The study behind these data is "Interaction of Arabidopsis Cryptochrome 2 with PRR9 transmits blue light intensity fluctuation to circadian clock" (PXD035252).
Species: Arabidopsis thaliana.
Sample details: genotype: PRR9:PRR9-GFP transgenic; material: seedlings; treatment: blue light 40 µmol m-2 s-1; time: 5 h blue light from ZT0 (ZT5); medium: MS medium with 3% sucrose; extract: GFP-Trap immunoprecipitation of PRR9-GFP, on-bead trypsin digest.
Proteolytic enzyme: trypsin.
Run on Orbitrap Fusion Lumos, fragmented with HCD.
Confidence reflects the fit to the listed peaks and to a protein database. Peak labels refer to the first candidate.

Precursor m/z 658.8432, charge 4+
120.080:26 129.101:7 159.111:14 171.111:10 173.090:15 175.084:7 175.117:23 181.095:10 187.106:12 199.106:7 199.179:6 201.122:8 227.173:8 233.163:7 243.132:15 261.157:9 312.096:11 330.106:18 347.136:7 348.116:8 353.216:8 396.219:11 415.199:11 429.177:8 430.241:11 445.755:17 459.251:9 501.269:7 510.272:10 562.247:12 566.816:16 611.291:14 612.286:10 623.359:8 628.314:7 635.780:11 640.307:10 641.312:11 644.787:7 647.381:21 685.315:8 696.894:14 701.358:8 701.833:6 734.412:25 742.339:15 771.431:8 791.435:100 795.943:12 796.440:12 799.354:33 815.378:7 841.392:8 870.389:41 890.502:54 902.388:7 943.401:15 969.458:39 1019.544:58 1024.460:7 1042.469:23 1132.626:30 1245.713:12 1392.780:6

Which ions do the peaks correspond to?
{"120.080": "imm(F)", "159.111": "a2", "171.111": "internal PT-CO", "175.117": "y1", "181.095": "internal PT-H2O", "187.106": "b2", "199.106": "internal PT", "199.179": "internal LI-CO", "201.122": "internal SL", "227.173": "internal LI", "233.163": "internal FL-CO", "243.132": "internal IE", "261.157": "internal FL", "396.219": "y8++", "445.755": "y9++", "501.269": "y10-H2O++", "510.272": "y10++", "566.816": "y11++", "623.359": "y12++", "647.381": "y6", "685.315": "b13-H2O++", "696.894": "y13++", "734.412": "y7", "791.435": "y8", "795.943": "y15++", "796.440": "y15++ M+1", "841.392": "b8", "890.502": "y9", "1019.544": "y10", "1024.460": "b10-H2O", "1042.469": "b10", "1132.626": "y11", "1245.713": "y12", "1392.780": "y13"}

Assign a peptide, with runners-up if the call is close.
VSQFGHGQSNPTFLIEVGSGSSLKR
Posterior probability: 99%
Next best: none

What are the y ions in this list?
y1, y6, y7, y8, y9, y10, y11, y12, y13 and y15.

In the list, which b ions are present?
b2, b8 and b10.

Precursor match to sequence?
Computed m/z 658.8424, giving +1.2 ppm error.

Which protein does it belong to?
Probable acyl-CoA dehydrogenase IBR3 (IBR3, Q8RWZ3), residues 43 to 67; number of other genes with the same peptide: 2.